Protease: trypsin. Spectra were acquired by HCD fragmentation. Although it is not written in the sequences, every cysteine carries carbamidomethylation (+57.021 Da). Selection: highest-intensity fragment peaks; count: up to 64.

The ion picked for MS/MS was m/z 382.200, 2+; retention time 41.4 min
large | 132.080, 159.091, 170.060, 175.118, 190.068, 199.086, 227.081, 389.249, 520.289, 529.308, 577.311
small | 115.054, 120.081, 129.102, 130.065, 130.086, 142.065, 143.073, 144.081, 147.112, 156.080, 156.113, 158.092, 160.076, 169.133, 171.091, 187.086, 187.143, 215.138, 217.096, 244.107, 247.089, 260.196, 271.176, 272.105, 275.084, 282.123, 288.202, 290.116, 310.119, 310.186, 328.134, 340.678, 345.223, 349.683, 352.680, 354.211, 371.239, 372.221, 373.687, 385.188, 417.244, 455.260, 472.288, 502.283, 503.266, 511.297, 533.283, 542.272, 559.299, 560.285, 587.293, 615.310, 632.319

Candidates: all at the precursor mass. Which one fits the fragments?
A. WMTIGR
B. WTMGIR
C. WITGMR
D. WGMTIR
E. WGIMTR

Final answer: D, WGMTIR. Ion matches (b and y): 3 for A, 4 for B, 2 for C, 6 for D and 4 for E.

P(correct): 99%
Ion assignments:
mz,ion
158.092,y1-NH3
159.091,immonium W
175.118,y1
187.143,int. TI-CO
215.138,int. TI
244.107,b2
271.176,y2-NH3
272.105,int. GMT-H2O
288.202,y2
290.116,int. GMT
371.239,y3-H2O
372.221,y3-NH3
373.687,p-NH3²⁺
389.249,y3
502.283,y4-H2O
503.266,y4-NH3
520.289,y4
559.299,y5-H2O
560.285,y5-NH3
577.311,y5